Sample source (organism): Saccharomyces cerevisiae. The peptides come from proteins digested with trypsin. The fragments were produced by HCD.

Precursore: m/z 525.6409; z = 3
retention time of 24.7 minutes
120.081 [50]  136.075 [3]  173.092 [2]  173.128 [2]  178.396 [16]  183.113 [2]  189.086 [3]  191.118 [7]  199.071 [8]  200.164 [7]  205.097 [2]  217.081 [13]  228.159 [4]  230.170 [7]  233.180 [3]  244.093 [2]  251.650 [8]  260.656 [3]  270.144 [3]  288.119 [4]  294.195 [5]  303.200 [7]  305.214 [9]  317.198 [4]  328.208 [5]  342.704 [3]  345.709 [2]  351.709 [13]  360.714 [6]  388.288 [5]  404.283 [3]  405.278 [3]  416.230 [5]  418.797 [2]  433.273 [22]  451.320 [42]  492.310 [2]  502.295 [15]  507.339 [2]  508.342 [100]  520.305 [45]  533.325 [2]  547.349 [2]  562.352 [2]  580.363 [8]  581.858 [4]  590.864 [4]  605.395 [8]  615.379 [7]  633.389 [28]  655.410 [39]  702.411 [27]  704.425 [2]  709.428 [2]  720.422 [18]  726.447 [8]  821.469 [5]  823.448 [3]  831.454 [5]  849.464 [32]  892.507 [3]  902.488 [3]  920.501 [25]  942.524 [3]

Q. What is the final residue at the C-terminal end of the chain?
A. Lysine, i.e. K.

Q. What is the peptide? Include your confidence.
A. (+304.21)-QSISEAFGK(+304.21), probability 99%

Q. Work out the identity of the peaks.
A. imm. F = 120.081, int. SE-28 = 189.086, int. SE-18 = 199.071, int. FG = 205.097, int. SE = 217.081, int. SEA = 288.119, intact tag = 305.214, y3(2+) = 328.208, a1 = 405.278, b1 = 433.273, y1 = 451.320, a2 = 492.310, b2-18 = 502.295, y2 = 508.342, b2 = 520.305, a3 = 605.395, b3-18 = 615.379, b3 = 633.389, y3 = 655.410, b4-18 = 702.411, y4-17 = 709.428, b4 = 720.422, y4 = 726.447, a5 = 821.469, b5-18 = 831.454, b5 = 849.464, a6 = 892.507, b6-18 = 902.488, b6 = 920.501, y6 = 942.524

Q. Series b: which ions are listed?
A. b1, b2, b3, b4, b5 and b6.

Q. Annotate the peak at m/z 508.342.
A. The annotation at m/z 508.342 is y2, which stands for the last 2 residues (GK), charge 1+.

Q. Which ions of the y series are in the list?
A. y1, y2, y3, y4 and y6.

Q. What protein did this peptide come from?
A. Heat shock protein homolog SSE1 (SSE1, P32589), residues 352 to 360.